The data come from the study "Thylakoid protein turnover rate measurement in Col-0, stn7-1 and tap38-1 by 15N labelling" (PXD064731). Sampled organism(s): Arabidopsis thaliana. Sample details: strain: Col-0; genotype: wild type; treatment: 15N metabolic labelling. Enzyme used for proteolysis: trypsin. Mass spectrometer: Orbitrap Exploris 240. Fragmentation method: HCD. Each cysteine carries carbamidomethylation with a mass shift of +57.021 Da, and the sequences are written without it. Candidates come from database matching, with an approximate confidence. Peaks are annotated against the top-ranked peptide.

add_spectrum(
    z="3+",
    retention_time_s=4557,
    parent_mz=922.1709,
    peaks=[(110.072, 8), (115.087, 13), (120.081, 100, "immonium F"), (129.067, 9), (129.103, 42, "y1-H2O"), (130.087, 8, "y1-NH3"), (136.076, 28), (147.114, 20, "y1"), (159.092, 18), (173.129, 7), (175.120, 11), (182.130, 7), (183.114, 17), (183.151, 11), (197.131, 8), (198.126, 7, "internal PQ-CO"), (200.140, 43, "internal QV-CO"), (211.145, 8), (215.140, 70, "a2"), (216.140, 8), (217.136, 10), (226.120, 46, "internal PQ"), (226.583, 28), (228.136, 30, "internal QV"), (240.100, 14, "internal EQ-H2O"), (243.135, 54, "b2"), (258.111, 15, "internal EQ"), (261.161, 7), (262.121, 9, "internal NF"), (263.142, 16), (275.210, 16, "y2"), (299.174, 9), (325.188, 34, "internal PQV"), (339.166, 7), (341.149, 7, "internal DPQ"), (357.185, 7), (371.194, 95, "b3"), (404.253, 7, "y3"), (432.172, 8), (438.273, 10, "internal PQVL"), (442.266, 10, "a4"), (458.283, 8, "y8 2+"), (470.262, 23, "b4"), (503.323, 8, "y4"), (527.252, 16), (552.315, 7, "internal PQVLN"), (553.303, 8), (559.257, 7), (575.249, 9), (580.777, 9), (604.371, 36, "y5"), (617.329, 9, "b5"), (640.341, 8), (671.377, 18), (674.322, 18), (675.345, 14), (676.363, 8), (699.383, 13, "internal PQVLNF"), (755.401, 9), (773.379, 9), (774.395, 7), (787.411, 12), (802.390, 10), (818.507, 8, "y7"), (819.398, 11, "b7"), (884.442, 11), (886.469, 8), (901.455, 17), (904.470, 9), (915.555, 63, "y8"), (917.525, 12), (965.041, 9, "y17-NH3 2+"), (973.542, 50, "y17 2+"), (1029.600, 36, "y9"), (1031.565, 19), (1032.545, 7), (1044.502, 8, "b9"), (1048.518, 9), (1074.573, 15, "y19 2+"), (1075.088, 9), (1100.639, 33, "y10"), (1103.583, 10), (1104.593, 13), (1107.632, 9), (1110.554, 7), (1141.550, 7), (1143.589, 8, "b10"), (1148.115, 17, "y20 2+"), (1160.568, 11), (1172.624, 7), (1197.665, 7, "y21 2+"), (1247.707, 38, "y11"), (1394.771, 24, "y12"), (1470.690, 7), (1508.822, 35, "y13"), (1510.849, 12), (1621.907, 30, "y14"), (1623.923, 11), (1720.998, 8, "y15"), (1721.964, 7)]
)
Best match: LEQVFSDPQVLNFFANPTITVEKK
Certainty: highly likely, 90%
Mods: none; Chemical formula: C128H198N30O38; Theoretical neutral mass: 2763.4483 Da; Matched intensity: 65%; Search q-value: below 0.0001; Protein match: ATP synthase subunit delta, chloroplastic (ATPD, Q9SSS9); Location: 79-102; Stretches of unproven order: L1-E2, S6-D7, P8-Q9, T18-I19